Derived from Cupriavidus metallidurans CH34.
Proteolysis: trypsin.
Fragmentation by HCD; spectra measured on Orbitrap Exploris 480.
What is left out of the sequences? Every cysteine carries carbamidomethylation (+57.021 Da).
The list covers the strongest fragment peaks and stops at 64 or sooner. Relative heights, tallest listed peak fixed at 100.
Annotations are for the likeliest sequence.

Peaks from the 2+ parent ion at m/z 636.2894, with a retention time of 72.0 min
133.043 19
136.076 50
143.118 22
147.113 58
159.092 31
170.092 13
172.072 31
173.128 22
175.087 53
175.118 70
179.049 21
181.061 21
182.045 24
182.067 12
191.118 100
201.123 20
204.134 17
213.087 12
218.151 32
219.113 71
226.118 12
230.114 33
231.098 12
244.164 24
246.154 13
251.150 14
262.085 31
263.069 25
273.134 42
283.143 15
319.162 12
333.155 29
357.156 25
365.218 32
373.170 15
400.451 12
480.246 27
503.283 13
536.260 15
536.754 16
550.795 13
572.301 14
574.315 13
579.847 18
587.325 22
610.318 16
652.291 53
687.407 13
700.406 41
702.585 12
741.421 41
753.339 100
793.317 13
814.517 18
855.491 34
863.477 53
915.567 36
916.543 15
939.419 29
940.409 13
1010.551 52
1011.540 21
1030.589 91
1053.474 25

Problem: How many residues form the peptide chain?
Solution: It has 11 residues.

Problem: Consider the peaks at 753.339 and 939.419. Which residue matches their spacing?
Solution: Spacing 186.080 -> tryptophan (W), residue mass 186.079.

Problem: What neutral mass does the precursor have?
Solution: With 1.00728 as the proton mass, (m/z − 1.00728) × 2 = 1270.564 Da.

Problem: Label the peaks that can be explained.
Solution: 147.113 y1, 159.092 W immonium, 191.118 a2, 201.123 y2-17, 218.151 y2, 219.113 b2, 333.155 b3, 365.218 y3, 480.246 y4, 652.291 y6, 753.339 y7, 939.419 y8, 1053.474 y9

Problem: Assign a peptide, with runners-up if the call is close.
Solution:
* FANWTGDDFAK: high